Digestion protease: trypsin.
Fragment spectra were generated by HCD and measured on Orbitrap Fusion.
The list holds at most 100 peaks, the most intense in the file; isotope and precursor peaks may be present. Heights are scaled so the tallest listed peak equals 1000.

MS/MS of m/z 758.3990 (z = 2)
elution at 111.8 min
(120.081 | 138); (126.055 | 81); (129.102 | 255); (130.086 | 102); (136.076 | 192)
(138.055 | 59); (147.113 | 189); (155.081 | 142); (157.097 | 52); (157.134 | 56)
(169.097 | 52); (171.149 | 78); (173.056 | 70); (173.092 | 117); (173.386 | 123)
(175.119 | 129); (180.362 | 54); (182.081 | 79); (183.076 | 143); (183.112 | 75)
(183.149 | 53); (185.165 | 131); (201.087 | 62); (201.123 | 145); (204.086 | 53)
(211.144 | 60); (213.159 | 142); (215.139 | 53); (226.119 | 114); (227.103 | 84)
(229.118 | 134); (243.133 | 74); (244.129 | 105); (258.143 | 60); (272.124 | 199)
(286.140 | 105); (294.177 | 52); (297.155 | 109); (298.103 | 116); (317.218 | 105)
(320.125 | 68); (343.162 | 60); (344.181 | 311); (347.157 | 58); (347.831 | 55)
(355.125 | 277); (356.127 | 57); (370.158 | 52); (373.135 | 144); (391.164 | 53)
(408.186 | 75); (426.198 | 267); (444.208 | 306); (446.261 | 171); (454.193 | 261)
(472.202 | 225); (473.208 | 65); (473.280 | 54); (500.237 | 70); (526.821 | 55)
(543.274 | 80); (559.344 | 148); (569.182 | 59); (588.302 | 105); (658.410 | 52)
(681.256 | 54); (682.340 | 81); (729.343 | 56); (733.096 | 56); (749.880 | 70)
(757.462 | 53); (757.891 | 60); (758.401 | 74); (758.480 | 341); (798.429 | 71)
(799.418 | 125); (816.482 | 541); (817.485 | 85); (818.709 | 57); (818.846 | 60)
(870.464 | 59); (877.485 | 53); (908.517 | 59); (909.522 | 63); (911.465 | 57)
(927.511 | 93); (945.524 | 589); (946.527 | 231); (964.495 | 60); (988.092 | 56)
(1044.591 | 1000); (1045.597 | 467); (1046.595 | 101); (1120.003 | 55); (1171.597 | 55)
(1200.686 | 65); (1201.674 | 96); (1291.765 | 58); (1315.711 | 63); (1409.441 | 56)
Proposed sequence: EADGVVEGTVIEAVK, probability 99%
Modifications: none | Elemental formula: C65H110N16O25 | Monoisotopic mass: 1514.7828 Da | Precursor error: +0.4 ppm | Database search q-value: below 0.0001
Fragment annotation: 1044.591 y10; 945.524 y9; 816.482 y8; 1045.597 y10 13C; 444.208 a5; 355.125 b4-H2O; 454.193 b5-H2O; 129.102 y1-H2O; 946.527 y9 13C; 472.202 b5; 272.124 int DGV; 147.113 y1; 446.261 y4; 559.344 y5; 373.135 b4; 183.076 b2-H2O; 173.092 a2; 298.103 b3-H2O; 286.140 int VEG; 317.218 y3; 130.086 y1-NH3; 1046.595 y10 13C2; 927.511 y9-H2O; 817.485 y8 13C; 758.401 precursor²⁺; 749.880 precursor-NH3²⁺; 473.208 b5 13C; 1200.686 y12; 1315.711 y13; 201.087 b2; 343.162 int ADGV; 258.143 int GTV; 356.127 b4-H2O 13C; 658.410 y6